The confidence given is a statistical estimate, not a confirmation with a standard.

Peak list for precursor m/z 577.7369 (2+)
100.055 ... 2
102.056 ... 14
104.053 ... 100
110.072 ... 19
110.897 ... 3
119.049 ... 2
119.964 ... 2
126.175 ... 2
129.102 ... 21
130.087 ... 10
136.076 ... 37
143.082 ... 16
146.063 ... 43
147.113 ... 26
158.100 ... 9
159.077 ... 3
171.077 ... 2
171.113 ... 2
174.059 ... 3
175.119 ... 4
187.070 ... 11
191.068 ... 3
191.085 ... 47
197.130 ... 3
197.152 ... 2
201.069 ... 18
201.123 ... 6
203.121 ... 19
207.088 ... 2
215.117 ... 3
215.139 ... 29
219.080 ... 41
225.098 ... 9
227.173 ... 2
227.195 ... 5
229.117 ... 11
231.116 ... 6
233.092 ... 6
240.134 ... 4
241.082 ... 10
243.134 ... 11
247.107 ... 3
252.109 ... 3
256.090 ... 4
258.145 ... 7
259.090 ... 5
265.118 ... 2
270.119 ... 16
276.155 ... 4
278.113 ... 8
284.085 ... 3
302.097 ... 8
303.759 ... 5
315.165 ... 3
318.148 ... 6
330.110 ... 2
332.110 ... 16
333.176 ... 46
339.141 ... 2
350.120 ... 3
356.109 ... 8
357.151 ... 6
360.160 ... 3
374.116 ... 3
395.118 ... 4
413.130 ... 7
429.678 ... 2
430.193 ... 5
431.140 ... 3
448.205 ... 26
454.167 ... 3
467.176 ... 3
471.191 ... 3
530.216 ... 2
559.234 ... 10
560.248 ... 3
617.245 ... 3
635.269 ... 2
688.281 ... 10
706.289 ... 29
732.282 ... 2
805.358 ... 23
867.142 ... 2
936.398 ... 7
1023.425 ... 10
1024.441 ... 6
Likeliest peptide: MSMVEEDGEK 99%
Chemical formula: C45H75N11O20S2
Calculated monoisotopic mass: 1153.4631 Da
Mass error: -3.4 ppm
Bond coverage: 8 of 9
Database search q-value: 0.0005
From protein: Glycogen phosphorylase (Glyp, Q9XTL9)
Protein's organism: Drosophila melanogaster
Observed mass: 1153.459 Da
Explained peaks:
y1+ 147.11
y2+ 276.16
y3+ 333.18
y4+ 448.21
y6+ 706.29
y7+ 805.36
y8+ 936.40
y9+ 1023.43
b2+ 219.08
b3+ 350.12
y1-H2O+ 129.10
y1-NH3+ 130.09
y2-H2O+ 258.15
y3-H2O+ 315.17
y4-H2O+ 430.19
y5-H2O+ 559.23
y6-H2O+ 688.28
b2-H2O+ 201.07
b3-H2O+ 332.11
a2+ 191.09
internal GE-CO 159.08
internal GE 187.07
internal VE-CO 201.12
internal MV-CO 203.12
internal VE 229.12
internal MV 231.12
internal EE-H2O 241.08
internal EE 259.09
internal EDG-H2O 284.09
internal EDG 302.10
internal SMV 318.15
internal MVE 360.16
internal EEDG 431.14
imm E 102.06
imm M 104.05

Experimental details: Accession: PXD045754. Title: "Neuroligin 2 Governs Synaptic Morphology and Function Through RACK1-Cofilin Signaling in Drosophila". Source species: Drosophila melanogaster. Conditions of this sample: extract: affinity pull-down. The digesting enzyme was trypsin. Note that the data were acquired on Q Exactive with HCD fragmentation.